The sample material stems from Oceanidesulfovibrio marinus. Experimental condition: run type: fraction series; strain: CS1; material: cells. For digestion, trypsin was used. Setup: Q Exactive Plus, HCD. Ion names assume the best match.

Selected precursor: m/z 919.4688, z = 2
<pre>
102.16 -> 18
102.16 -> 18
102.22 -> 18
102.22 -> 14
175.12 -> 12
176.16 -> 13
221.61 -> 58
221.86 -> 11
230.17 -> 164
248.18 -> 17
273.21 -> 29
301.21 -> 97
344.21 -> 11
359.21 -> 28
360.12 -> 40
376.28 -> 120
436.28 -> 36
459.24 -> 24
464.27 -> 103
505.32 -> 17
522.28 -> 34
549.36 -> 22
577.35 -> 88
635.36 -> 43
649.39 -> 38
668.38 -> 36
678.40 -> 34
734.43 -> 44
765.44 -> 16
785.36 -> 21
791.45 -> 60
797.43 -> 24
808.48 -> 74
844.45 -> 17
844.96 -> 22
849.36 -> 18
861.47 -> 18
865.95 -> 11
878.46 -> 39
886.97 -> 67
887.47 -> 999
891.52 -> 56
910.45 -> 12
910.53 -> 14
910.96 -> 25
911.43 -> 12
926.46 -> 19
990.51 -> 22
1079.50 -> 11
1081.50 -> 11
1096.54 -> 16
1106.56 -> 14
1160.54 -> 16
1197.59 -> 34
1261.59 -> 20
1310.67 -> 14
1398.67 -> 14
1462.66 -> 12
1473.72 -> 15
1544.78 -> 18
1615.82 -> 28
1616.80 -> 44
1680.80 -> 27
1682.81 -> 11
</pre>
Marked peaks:
* 230.17 = intact tag
* 273.21 = a1
* 301.21 = b1
* 376.28 = y1
* 436.28 = a2
* 464.27 = b2
* 505.32 = y2
* 549.36 = a3
* 577.35 = b3
* 668.38 = y3
* 678.40 = b4
* 765.44 = b5
* 797.43 = y4
* 887.47 = prec-CH4SO^2+
* 910.96 = prec-NH3^2+
* 926.46 = y5
* 1096.54 = y7-CH4SO
* 1106.56 = b8-CH4SO
* 1160.54 = y7
* 1197.59 = y8-CH4SO
* 1261.59 = y8
* 1310.67 = y9-CH4SO
* 1398.67 = b10-CH4SO
* 1462.66 = b10
Call: [TMT6plex]-AYITSM[Oxidation]EEYEK[TMT6plex]
Match probability: 99%
PTMs: a TMT 6/10/11-plex tag on the N-terminus, oxidation on M6 and a TMT 6/10/11-plex tag on K11; Chemical formula: C76[13C]8H130N14[15N]2O27S; Monoisotopic mass: 1836.9221 Da; Precursor error: +0.5 ppm; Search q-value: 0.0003; From protein: Acetyl-coenzyme A synthetase (acs, A0ABX6NI47); Organism: Oceanidesulfovibrio marinus; Measured neutral mass: 1836.923 Da; Residues whose order the peaks leave open: none